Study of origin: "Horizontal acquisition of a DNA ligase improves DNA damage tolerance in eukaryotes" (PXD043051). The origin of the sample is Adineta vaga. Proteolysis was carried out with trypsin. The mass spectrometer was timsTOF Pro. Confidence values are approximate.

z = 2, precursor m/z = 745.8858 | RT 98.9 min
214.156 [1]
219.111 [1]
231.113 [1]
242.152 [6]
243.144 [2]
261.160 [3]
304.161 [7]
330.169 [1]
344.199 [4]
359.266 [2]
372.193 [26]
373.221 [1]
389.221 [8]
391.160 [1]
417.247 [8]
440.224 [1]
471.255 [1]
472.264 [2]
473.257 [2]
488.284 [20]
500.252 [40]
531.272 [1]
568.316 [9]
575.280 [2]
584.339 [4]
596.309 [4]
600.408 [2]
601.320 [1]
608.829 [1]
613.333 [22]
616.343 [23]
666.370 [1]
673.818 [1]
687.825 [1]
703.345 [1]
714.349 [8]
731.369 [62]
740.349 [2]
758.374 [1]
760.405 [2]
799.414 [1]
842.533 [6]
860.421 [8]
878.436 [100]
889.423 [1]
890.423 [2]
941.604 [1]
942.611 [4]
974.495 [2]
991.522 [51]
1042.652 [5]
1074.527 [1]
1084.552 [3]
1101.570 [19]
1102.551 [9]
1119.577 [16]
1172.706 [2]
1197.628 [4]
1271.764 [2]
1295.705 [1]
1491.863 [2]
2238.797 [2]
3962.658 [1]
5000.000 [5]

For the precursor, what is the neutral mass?
From (m/z − 1.00728) × 2 we get 1489.757 Da.

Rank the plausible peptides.
[-17.0265]-QFLQLFDQALER [0.99]

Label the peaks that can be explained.
int(LQ-CO) 214.156, a2 231.113, int(LQ) 242.152, int(FL) 261.160, y2 304.161, a3 344.199, b3 372.193, int(FLQ) 389.221, int(FDQ) 391.160, y3 417.247, y4-NH3 471.255, y4 488.284, b4 500.252, b5-NH3 596.309, b5 613.333, y5 616.343, y6-NH3 714.349, y6 731.369, b6 760.405, y7-H2O 860.421, y7 878.436, y8-NH3 974.495, y8 991.522, b9 1074.527, y9-H2O 1101.570, y9-NH3 1102.551, y9 1119.577